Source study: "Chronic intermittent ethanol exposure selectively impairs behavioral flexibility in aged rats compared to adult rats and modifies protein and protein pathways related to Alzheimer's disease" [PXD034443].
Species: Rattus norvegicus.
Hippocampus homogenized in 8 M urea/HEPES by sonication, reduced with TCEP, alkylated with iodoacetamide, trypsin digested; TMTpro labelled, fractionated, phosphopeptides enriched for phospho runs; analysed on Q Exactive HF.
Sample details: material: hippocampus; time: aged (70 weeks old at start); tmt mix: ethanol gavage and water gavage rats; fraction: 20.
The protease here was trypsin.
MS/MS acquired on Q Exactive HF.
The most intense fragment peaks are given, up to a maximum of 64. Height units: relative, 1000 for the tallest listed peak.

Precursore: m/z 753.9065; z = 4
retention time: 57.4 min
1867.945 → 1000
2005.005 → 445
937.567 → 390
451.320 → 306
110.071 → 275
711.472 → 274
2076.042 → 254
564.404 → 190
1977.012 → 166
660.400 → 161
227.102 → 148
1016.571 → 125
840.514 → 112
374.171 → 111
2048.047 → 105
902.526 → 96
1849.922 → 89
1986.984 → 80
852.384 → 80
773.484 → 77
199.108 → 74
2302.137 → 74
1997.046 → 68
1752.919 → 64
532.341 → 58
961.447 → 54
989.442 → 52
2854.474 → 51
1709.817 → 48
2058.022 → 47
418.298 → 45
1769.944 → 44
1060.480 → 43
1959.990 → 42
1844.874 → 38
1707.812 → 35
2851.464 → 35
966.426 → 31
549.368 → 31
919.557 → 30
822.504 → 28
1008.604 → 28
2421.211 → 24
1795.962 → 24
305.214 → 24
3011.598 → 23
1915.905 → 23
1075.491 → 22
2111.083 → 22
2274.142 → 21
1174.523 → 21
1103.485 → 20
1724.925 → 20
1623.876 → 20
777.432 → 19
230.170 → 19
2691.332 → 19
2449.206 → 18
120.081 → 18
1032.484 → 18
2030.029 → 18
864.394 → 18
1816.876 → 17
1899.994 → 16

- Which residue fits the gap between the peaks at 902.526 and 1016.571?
  For a gap of 114.045, the match is asparagine (N), with residue mass 114.043.

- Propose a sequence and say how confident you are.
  {"[+304.2071]-LNQLENPPQREEDHAPEFIK[+304.2071]": 0.99}

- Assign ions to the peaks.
  immonium H: 110.071
immonium F: 120.081
PE-CO internal: 199.108
PE internal: 227.102
cleaved tag: 305.214
PEF internal: 374.171
b1: 418.298
y1: 451.320
b2: 532.341
y2: 564.404
b3: 660.400
y3: 711.472
b4: 773.484
y4-H2O: 822.504
y4: 840.514
b5: 902.526
y5-H2O: 919.557
y5: 937.567
y6: 1008.604
b6: 1016.571
b11: 1623.876
a12: 1724.925
b12: 1752.919
b13-H2O: 1849.922
b13: 1867.945
y13: 1899.994
a14: 1977.012
b14-H2O: 1986.984
y14: 1997.046
b14: 2005.005
a15: 2048.047
b15-H2O: 2058.022
b15: 2076.042
y15: 2111.083
a17: 2274.142
b17: 2302.137
a18: 2421.211
b18: 2449.206

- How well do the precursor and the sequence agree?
  m/z calculated: 753.9063. Resulting error: +0.2 ppm.

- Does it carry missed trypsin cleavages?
  Yes, 1; the enzyme did not cut after R10.